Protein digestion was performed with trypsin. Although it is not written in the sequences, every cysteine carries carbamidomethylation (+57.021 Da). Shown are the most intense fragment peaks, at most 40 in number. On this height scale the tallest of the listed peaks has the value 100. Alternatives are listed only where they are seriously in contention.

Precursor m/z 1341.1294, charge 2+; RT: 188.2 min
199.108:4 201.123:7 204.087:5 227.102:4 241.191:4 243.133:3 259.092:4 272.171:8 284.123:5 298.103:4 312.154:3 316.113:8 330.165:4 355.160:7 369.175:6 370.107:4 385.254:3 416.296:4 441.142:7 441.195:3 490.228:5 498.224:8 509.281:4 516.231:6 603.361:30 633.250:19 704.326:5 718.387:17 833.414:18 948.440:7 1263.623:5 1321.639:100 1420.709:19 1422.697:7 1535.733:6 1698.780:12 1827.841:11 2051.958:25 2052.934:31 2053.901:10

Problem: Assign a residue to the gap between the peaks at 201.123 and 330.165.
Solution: The residue matching the gap of 129.042 is glutamate (E), residue mass 129.043.

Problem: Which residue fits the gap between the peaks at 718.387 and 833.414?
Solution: The distance between the peaks is 115.027, which fits the residue mass of aspartate (D), 115.027.

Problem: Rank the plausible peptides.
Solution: SLEEGIPEGAYDVPYIDDDAFLPR (confidence 99%)

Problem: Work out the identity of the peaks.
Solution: 272.17 is y2; 385.25 is y3; 603.36 is y5; 718.39 is y6; 833.41 is y7; 948.44 is y8; 1321.64 is y11; 1420.71 is y12; 1535.73 is y13; 2052.93 is y18; 201.12 is b2; 330.17 is b3; 516.23 is b5; 312.15 is b3-H2O; 441.20 is b4-H2O; 498.22 is b5-H2O; 199.11 is internal PE-CO; 227.10 is internal PE; 243.13 is internal LE; 259.09 is internal EE; 284.12 is internal PEG; 298.10 is internal EEG-H2O; 316.11 is internal EEG; 355.16 is internal PEGA; 633.25 is internal PEGAYD

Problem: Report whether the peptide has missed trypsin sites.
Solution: None.

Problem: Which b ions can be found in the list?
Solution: b2, b3 and b5.